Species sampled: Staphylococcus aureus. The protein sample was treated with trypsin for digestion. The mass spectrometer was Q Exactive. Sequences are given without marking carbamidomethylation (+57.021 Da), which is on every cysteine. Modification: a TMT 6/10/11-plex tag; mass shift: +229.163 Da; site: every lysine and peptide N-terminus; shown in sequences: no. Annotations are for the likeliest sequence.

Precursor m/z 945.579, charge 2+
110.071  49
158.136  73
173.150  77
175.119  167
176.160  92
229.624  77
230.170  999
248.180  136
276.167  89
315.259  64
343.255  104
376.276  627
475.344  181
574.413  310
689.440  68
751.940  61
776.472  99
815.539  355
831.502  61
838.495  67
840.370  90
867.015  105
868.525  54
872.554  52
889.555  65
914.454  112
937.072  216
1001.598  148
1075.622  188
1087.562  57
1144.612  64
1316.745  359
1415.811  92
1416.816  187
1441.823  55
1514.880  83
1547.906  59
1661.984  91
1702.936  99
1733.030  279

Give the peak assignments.
230.17 cleaved tag, 315.26 a1, 343.26 b1, 376.28 y1, 475.34 y2, 574.41 y3, 815.54 b3, 872.55 b4, 889.56 y6, 937.07 precursor-NH3++, 1001.60 b5, 1075.62 y8, 1316.75 b8, 1415.81 b9, 1514.88 b10, 1547.91 y10

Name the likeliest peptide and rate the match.
LKDGEVSEVVK
Estimated confidence: almost certain, 99%

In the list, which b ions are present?
b1, b3, b4, b5, b8, b9 and b10.

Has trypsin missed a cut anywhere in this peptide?
No cut occurred after K2, so the count is 1.